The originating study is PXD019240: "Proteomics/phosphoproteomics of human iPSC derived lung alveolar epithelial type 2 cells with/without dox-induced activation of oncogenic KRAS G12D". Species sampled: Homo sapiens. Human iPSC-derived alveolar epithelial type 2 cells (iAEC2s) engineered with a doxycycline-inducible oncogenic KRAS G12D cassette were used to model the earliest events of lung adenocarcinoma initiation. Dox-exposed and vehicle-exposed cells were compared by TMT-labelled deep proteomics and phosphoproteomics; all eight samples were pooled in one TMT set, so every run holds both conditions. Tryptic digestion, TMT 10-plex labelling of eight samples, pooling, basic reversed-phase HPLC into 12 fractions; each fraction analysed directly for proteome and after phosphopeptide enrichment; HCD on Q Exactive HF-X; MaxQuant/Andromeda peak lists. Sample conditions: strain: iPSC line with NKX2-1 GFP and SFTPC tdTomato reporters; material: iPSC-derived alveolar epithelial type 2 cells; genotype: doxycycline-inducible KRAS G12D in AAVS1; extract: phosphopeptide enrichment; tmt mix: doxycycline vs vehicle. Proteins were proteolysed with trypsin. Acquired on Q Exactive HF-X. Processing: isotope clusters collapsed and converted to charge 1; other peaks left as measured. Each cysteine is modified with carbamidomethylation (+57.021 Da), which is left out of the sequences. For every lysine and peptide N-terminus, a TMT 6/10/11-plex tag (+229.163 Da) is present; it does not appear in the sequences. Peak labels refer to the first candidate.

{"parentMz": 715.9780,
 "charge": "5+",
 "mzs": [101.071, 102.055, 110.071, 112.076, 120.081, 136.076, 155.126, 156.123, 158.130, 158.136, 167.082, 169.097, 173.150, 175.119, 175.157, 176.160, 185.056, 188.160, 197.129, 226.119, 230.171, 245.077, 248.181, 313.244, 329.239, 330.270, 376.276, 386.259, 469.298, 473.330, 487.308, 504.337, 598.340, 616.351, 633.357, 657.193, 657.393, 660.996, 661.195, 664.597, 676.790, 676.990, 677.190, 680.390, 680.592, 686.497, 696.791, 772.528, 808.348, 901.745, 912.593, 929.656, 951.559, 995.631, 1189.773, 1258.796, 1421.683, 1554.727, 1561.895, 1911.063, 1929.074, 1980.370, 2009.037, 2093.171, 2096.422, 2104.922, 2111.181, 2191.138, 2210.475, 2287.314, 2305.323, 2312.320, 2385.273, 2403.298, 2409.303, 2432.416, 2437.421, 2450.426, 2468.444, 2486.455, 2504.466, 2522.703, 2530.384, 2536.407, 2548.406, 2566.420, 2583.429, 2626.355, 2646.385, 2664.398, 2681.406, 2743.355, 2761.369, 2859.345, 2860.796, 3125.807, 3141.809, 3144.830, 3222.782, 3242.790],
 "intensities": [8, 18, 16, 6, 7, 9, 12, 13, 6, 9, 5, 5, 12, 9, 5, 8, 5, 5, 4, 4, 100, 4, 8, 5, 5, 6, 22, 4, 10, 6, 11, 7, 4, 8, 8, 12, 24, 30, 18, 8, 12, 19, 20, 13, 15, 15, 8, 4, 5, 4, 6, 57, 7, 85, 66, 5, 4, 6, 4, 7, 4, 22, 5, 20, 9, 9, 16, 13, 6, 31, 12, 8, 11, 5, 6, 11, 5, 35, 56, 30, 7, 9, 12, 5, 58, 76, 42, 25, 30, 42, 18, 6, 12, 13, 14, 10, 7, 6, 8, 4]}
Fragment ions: 376.276 = y1; 929.656 = y4; 1189.773 = y6; 329.239 = b1; 686.497 = b2; 912.593 = b4; 1258.796 = y7-H3PO4; 2385.273 = y17-H3PO4; 995.631 = b5-H3PO4; 2009.037 = b14-H3PO4; 101.071 = imm(Q); 102.055 = imm(E); 110.071 = imm(H); 136.076 = imm(Y); 230.171 = whole tag
Leading candidate: VKPET(+79.97)PPRQSHS(+79.97)GSIS(+79.97)PYPKVK (speculative); or VKPET(+79.97)PPRQS(+79.97)HSGSIS(+79.97)PYPKVK (speculative); or VKPET(+79.97)PPRQSHSGS(+79.97)IS(+79.97)PYPKVK (speculative)
Precursor neutral mass: 3574.854 Da